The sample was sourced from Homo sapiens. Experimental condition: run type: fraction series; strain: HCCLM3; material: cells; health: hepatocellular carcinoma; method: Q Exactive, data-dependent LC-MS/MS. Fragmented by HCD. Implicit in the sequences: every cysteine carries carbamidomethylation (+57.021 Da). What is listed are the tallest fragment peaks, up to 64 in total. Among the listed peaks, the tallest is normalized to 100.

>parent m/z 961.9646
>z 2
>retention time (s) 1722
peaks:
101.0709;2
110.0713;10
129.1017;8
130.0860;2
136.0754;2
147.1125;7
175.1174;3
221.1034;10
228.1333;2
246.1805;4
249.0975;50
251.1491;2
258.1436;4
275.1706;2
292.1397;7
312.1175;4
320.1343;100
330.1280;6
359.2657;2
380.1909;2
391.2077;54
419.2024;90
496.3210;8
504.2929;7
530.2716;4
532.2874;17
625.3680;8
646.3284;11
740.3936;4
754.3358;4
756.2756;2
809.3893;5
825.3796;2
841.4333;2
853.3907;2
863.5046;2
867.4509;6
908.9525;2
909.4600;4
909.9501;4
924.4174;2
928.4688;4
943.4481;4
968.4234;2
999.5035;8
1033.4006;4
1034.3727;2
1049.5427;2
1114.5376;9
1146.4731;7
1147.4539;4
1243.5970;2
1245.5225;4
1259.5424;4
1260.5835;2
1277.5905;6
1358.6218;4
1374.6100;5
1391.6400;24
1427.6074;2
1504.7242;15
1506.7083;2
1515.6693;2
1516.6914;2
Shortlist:
1) [Gln->pyro-Glu]-QHAVINYDASTDEHLVK (0.99)
PTMs: cyclisation to pyroglutamate on the N-terminus
Molecular formula: C84H127N23O29
Calculated monoisotopic mass: 1921.9170 Da
Share of listed intensity explained: 84%
Bond coverage: 15 of 16
Order taken from the database: Q1-H2
Marked peaks:
m/z 147.1125: y1
m/z 246.1805: y2
m/z 359.2657: y3
m/z 496.3210: y4
m/z 625.3680: y5
m/z 740.3936: y6
m/z 841.4333: y7
m/z 928.4688: y8
m/z 999.5035: y9
m/z 1114.5376: y10
m/z 1277.5905: y11
m/z 1391.6400: y12
m/z 1504.7242: y13
m/z 249.0975: b2
m/z 320.1343: b3
m/z 419.2024: b4
m/z 532.2874: b5
m/z 646.3284: b6
m/z 809.3893: b7
m/z 924.4174: b8
m/z 1427.6074: b13
m/z 129.1017: y1-18
m/z 130.0860: y1-17
m/z 1260.5835: y11-17
m/z 1374.6100: y12-17
m/z 221.1034: a2
m/z 292.1397: a3
m/z 391.2077: a4
m/z 504.2929: a5
m/z 228.1333: internal IN
m/z 251.1491: internal HL
m/z 380.1909: internal EHL
m/z 101.0709: imm Q
m/z 110.0713: imm H
m/z 136.0754: imm Y